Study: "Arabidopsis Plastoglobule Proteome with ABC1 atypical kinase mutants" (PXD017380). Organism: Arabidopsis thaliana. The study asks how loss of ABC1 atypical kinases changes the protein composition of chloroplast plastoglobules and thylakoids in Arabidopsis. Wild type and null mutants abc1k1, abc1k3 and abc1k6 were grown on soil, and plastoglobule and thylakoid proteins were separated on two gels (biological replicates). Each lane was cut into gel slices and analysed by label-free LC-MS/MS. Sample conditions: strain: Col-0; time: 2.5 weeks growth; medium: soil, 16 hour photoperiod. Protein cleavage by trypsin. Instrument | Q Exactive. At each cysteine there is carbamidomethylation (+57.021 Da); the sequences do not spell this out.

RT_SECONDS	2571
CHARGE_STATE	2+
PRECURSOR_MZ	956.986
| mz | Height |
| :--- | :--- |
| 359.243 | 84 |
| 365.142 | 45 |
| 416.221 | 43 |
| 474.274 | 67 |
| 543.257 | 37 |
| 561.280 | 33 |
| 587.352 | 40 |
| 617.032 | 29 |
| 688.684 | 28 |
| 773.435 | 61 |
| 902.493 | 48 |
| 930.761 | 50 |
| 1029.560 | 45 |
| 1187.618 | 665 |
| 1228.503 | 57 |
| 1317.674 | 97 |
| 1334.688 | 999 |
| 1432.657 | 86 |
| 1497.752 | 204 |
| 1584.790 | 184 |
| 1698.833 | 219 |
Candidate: TLNSYFGTQQWIDLAR
Chance of being right: 99%
Mods: none | Elemental formula: C87H129N23O26 | Share of listed intensity explained: 89% | Bonds covered: 10 of 15 | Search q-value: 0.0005 | Order not shown by the fragments: T1-L2, G7-T8, L14-R16
What each peak is:
  1334.688 y11
  1187.618 y10
  1698.833 y14
  1497.752 y12
  1584.790 y13
  1317.674 y11-NH3
  359.243 y3
  474.274 y4
  773.435 y6
  1029.560 y8
  416.221 b4
  587.352 y5
  543.257 internal QWID
  561.280 b5-H2O